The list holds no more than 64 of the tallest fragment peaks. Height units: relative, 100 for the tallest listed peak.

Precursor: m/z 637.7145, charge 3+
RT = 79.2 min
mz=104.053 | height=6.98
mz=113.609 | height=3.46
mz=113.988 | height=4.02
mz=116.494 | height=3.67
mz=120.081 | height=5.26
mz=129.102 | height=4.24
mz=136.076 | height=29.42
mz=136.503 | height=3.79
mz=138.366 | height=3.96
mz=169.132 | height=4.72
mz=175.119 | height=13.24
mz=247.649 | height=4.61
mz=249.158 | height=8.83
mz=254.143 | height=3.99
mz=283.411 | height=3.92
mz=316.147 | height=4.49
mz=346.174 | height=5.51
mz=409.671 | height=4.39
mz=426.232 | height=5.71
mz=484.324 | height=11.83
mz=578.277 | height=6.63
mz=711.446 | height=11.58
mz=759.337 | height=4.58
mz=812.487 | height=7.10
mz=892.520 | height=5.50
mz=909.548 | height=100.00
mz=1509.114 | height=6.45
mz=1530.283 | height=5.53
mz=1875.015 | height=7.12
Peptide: IYSLDVVVIPTNLPVIR
Match confidence: 90%
Theoretical neutral mass: 1910.1241 Da
Mass error: -1.3 ppm
Explained intensity: 70%
Bond coverage: 5 of 16
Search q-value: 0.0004
From protein: Protein translocase subunit SecA (secA, A0AA87NRB2)
Observed mass: 1910.122 Da
Annotation: 175.12 y1, 484.32 y4, 711.45 y6, 812.49 y7, 909.55 y8, 892.52 y8-NH3, 346.17 b3-H2O, 249.16 a2, 316.15 int. SLD, 426.23 int. IPTN, 136.08 imm. Y

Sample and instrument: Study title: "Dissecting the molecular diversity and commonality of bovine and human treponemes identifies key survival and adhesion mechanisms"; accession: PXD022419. Sample details: material: cell pellet. The peptides come from proteins digested with trypsin. For these measurements the instrument was Q Exactive.